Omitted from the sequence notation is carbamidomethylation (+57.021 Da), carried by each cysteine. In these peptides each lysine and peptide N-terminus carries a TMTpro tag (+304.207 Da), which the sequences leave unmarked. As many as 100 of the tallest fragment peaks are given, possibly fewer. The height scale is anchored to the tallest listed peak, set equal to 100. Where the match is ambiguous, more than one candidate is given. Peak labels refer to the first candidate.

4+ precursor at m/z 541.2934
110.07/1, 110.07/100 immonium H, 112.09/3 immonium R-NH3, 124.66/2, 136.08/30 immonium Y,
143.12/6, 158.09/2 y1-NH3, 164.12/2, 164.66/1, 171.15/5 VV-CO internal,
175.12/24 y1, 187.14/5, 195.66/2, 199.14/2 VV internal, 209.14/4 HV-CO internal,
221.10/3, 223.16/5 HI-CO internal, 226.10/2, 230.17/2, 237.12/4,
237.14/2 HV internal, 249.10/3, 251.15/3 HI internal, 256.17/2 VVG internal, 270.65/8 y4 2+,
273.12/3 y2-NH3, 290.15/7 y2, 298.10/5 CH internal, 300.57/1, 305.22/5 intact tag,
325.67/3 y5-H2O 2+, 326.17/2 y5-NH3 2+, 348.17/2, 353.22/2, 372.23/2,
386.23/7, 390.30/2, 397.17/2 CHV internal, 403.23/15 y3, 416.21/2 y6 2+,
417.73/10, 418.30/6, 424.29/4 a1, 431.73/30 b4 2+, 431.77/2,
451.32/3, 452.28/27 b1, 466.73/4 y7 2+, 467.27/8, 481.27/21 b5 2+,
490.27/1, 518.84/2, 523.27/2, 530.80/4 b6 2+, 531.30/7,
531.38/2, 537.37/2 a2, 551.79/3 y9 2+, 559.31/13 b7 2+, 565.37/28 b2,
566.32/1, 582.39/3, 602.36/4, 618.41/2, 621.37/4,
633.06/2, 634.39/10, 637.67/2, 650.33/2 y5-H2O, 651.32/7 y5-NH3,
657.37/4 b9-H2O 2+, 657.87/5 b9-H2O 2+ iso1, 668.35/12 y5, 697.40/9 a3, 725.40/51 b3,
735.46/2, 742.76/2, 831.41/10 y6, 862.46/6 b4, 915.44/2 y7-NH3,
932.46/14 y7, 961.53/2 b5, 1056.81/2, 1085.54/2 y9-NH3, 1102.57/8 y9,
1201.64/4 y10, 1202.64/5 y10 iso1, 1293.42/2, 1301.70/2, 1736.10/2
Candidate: FICHVVGITYQHIDR (99%)
Formula: C92[13C]7H153N25[15N]2O25S | Theoretical neutral mass: 2161.1427 Da | Precursor mass error: +0.8 ppm | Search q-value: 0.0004 | Precursor neutral mass: 2161.144 Da | Residues whose order the peaks leave open: none

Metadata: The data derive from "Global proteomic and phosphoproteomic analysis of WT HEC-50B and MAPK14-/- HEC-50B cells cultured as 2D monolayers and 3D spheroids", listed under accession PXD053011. The sample analysed here came from Homo sapiens. The proteins had been digested by trypsin. MS2 spectra: HCD, acquired on Orbitrap Exploris 480.